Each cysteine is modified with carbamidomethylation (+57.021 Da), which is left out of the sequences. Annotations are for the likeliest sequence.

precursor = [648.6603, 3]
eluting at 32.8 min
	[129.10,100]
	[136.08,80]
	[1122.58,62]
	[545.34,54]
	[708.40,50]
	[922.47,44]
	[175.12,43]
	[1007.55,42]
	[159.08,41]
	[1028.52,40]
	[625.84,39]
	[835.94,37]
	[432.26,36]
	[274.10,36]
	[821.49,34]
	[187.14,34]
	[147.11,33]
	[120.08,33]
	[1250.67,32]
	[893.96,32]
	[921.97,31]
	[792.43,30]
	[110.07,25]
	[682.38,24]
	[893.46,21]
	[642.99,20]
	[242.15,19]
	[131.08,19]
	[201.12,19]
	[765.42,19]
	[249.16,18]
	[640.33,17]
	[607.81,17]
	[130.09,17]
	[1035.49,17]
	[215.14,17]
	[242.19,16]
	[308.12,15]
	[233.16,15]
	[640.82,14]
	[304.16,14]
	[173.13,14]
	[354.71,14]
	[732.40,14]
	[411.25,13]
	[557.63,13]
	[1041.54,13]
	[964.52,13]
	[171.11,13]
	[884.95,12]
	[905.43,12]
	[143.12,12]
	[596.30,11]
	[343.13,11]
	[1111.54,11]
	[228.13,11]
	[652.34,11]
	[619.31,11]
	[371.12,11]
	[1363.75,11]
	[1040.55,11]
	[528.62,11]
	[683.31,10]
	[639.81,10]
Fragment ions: [(175.12, "y1 +R"), (304.16, "y2 +E"), (432.26, "y3 +K"), (545.34, "y4 +L"), (708.40, "y5 +Y"), (354.71, "y5 2+"), (821.49, "y6 +L"), (411.25, "y6 2+"), (1007.55, "y8 +GE"), (1122.58, "y9 +D"), (1250.67, "y10 +K"), (625.84, "y10 2+"), (1363.75, "y11 +L"), (682.38, "y11 2+"), (792.43, "y13 2+ +GY"), (835.94, "y14 2+ +S"), (557.63, "y14 3+"), (893.46, "y15 2+ +D"), (921.97, "y16 2+ +G"), (159.08, "b2 +TG"), (274.10, "b3 +D"), (884.95, "y15-NH3 2+"), (343.13, "b4-H2O"), (131.08, "a2"), (242.19, "int LK"), (308.12, "int SGY"), (136.08, "Y immonium"), (893.96, "y15 2+ isotope"), (922.47, "y16 2+ isotope")]
Proposed sequence: TGDSGYLKDGELYLKER
P(correct): 99%
Close rivals: none
PTMs: none | Elemental formula: C85H134N22O30 | Intensity explained: 57% | Cleavages seen: 14 of 16 | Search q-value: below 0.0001 | Measured neutral mass: 1942.959 Da | Order not fixed by the main ion series: G5-Y6, G10-E11

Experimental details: The sample comes from Prevotella intermedia ATCC 25611 = DSM 20706. Experimental condition: strain: ATCC 25611; medium: brain-heart infusion and tryptic soy broth with hemin, vitamin K and cysteine; time: 24 h growth. The sample was digested using trypsin. The instrument in this experiment was Orbitrap Fusion Lumos.